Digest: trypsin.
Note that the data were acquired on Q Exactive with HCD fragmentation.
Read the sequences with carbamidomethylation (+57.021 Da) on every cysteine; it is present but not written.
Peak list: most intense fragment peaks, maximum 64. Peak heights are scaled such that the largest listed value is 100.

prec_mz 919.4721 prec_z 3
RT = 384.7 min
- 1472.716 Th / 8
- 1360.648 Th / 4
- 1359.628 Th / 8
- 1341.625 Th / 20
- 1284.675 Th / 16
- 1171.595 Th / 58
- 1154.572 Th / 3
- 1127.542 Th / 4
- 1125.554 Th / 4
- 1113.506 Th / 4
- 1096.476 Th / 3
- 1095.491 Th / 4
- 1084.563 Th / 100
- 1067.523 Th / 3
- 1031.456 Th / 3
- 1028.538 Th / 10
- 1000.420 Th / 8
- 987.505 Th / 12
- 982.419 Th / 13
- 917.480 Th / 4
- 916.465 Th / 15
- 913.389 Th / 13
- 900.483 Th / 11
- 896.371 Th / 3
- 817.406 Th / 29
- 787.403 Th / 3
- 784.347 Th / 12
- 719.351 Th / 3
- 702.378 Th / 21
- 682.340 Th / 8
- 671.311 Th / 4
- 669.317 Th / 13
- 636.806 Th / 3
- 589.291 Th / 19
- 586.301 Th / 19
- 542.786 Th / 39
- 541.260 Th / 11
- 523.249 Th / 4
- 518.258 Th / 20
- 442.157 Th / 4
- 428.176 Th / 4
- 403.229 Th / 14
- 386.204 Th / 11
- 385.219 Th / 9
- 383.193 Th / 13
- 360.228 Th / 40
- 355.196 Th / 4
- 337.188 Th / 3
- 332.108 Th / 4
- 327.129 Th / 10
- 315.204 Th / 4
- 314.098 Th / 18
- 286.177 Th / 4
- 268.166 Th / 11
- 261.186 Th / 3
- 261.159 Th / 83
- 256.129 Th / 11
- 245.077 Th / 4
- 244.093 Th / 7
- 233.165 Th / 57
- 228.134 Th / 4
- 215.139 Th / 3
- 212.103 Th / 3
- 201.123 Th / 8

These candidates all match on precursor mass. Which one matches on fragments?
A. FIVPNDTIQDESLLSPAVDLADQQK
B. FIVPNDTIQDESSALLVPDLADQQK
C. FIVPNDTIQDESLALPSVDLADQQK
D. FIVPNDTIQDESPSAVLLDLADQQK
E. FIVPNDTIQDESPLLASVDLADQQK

Answer: A
Number of matched b and y ions: 19 for A, 11 for B, 14 for C, 11 for D and 12 for E.

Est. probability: 99%
Assigned peaks:
| m/z | ion |
|---|---|
| 201.123 | internal SL |
| 212.103 | internal PN |
| 215.139 | internal TI |
| 233.165 | a2 |
| 244.093 | internal QD |
| 245.077 | internal DE |
| 256.129 | internal SPA |
| 261.159 | b2 |
| 268.166 | internal PAV |
| 314.098 | internal DES-H2O |
| 327.129 | internal PND |
| 332.108 | internal DES |
| 355.196 | internal SPAV |
| 360.228 | b3 |
| 383.193 | internal PAVD |
| 385.219 | y3-H2O |
| 386.204 | y3-NH3 |
| 403.229 | y3 |
| 428.176 | internal PNDT |
| 518.258 | y4 |
| 541.260 | internal PNDTI |
| 542.786 | y10^2 |
| 586.301 | y11^2 |
| 589.291 | y5 |
| 669.317 | b6-NH3 |
| 702.378 | y6 |
| 787.403 | b7 |
| 817.406 | y7 |
| 900.483 | b8 |
| 916.465 | y8 |
| 987.505 | y9 |
| 1028.538 | b9 |
| 1067.523 | y10-NH3 |
| 1084.563 | y10 |
| 1125.554 | b10-H2O |
| 1154.572 | y11-NH3 |
| 1171.595 | y11 |
| 1284.675 | y12 |
| 1341.625 | b12-H2O |
| 1359.628 | b12 |
| 1472.716 | b13 |